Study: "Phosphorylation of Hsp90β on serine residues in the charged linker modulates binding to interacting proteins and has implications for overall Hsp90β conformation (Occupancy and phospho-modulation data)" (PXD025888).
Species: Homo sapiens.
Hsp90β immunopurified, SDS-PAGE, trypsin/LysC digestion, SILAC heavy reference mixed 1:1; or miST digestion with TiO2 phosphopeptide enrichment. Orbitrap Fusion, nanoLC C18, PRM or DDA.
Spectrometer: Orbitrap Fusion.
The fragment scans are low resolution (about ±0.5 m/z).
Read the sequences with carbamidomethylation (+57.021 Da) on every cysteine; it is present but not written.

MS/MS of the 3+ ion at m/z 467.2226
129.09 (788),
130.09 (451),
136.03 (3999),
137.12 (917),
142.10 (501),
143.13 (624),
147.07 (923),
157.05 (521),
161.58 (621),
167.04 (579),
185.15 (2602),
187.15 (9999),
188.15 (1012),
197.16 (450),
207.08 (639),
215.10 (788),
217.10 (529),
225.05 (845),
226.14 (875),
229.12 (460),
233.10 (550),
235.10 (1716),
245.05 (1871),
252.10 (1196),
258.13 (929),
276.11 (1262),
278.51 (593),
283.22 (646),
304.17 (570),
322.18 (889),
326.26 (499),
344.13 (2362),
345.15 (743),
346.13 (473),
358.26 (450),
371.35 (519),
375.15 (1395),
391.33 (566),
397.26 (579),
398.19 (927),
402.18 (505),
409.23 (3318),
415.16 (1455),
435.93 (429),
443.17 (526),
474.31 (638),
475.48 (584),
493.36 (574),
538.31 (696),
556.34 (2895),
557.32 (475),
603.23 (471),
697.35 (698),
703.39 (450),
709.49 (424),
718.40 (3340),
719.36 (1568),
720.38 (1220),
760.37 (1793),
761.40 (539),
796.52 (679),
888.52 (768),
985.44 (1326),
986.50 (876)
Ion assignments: y1 +R[Label:13C(6)15N(4)] 185.15 | y2 +H 322.18 | y2++ 161.58 | y3 +S 409.23 | y4 +F 556.34 | y5 +F 703.39 | y5+++ 235.10 | y6 +G 760.37 | y7 +Q 888.52 | y8 +P 985.44 | y8++ 493.36 | y9+++ +H 375.15 | b3 +YNH 415.16 | b6 +PQG 697.35 | y2-H2O 304.17 | y4-H2O 538.31 | b3-H2O 397.26 | b3-NH3 398.19 | imm. Y 136.03 | y4 iso1 557.32 | y6 iso1 761.40 | y8 iso1 986.50
Best hit: YNHPQGFFSHR[Label:13C(6)15N(4)] (confidence 0.99)
Molecular formula: C58[13C]6H84N16[15N]4O16
Monoisotopic mass: 1398.6457 Da
Mass error: +0.2 ppm
Cleavages seen: 9 of 10
Taxon: Homo sapiens
Observed mass: 1398.646 Da
Order taken from the database: Y1-N2